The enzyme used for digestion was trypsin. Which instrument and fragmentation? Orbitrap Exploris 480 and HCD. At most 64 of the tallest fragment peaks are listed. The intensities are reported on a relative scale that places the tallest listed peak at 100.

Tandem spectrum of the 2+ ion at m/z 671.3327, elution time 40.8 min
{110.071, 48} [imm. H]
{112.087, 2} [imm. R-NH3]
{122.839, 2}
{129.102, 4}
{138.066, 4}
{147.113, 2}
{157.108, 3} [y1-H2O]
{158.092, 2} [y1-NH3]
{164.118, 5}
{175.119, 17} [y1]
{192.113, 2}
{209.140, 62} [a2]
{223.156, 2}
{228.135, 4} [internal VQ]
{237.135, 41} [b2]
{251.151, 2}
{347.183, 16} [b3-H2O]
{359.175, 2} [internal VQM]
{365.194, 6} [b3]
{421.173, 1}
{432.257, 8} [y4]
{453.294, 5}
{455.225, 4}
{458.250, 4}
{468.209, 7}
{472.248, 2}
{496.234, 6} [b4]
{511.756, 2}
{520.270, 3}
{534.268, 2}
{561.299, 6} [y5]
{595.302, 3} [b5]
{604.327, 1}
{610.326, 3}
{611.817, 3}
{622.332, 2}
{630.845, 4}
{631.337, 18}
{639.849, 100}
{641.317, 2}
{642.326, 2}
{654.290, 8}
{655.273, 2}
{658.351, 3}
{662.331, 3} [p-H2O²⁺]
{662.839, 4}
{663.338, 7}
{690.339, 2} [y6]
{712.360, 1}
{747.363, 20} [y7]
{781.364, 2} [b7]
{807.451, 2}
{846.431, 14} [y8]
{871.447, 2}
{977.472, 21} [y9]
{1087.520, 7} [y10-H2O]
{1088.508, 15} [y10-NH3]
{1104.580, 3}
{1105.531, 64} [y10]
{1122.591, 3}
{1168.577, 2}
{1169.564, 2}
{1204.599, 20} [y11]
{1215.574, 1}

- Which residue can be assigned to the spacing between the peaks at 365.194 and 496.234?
  A gap of 131.040 fits methionine (M), residue mass 131.040.

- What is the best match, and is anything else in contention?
  HVQMVGEEGTVR (confident, 99%)

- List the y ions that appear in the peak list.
  y1, y4, y5, y6, y7, y8, y9, y10 and y11.

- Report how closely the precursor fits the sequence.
  The mass error is +0.1 ppm, as the calculated m/z is 671.3326.